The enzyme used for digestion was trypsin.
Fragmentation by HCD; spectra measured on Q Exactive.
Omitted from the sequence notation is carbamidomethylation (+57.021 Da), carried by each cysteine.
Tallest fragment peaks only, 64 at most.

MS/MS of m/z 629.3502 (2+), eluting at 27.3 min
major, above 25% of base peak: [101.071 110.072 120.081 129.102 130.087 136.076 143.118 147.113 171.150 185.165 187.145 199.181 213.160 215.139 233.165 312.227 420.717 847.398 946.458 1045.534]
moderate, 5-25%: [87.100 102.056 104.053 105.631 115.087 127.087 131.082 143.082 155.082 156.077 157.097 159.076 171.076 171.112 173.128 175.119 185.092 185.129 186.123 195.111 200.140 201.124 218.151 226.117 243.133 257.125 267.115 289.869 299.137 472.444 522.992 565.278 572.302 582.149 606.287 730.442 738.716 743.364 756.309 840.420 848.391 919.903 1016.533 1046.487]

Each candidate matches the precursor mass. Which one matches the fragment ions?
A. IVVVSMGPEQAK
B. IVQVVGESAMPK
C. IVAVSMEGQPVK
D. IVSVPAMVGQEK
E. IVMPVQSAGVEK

A, IVVVSMGPEQAK. Count the b and y ions that match: 8 for A, 3 for B, 3 for C, 3 for D and 3 for E.

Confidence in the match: very high
Matched peaks: {"213.160": "b2+", "185.165": "a2+", "129.102": "y1-H2O+", "847.398": "y8+", "1045.534": "y10+", "946.458": "y9+", "147.113": "y1+", "312.227": "b3+", "130.087": "y1-NH3+", "101.071": "imm Q", "200.140": "y2-H2O+", "572.302": "y5+", "104.053": "imm M", "218.151": "y2+", "102.056": "imm E", "201.124": "y2-NH3+"}